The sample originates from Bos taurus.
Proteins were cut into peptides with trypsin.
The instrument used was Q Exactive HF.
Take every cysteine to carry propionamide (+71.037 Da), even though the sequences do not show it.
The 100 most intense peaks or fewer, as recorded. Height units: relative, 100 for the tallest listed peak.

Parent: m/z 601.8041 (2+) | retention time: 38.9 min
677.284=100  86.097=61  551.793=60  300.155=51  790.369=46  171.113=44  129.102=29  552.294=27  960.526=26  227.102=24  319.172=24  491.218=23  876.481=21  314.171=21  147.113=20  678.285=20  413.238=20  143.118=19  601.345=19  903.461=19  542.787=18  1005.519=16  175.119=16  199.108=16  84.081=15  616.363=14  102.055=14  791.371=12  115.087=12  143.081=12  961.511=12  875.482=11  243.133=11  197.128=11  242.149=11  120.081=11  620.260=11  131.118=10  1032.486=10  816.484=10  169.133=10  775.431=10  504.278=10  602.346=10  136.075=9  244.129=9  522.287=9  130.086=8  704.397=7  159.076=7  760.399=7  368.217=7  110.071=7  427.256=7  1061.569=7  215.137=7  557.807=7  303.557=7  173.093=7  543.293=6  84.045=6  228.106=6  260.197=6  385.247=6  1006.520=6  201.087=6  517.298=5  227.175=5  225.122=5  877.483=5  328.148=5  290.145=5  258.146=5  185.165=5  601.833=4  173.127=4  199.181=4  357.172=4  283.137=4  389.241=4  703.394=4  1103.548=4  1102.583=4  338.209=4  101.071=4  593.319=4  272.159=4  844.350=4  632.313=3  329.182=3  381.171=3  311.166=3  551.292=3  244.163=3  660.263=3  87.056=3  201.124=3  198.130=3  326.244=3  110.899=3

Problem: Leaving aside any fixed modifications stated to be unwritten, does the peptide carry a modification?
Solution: No reportable modification.

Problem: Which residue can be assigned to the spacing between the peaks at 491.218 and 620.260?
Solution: The two peaks differ by 129.042; this matches glutamate (E), residue mass 129.043.

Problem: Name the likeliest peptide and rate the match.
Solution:
* VAELLGEGDSGR (99%)

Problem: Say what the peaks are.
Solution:
| m/z | ion |
|---|---|
| 175.12 | y1 |
| 319.17 | y3 |
| 491.22 | y5 |
| 620.26 | y6 |
| 677.28 | y7 |
| 790.37 | y8 |
| 903.46 | y9 |
| 1032.49 | y10 |
| 1103.55 | y11 |
| 171.11 | b2 |
| 300.16 | b3 |
| 413.24 | b4 |
| 660.26 | y7-NH3 |
| 143.12 | a2 |
| 272.16 | a3 |
| 385.25 | a4 |
| 314.17 | internal-AEL |
| 427.26 | internal-AELL |
| 84.05 | imm(E-H2O) |
| 86.10 | imm(L/I) |
| 102.06 | imm(E) |
| 678.29 | y7 iso1 |
| 791.37 | y8 iso1 |
Looks chimeric with: AATGSSIVQELK [z=2] - b2 143.08, y1 147.11, b3 244.13, y2 260.20, y3 389.24, y4 517.30, y5 616.36, y7 816.48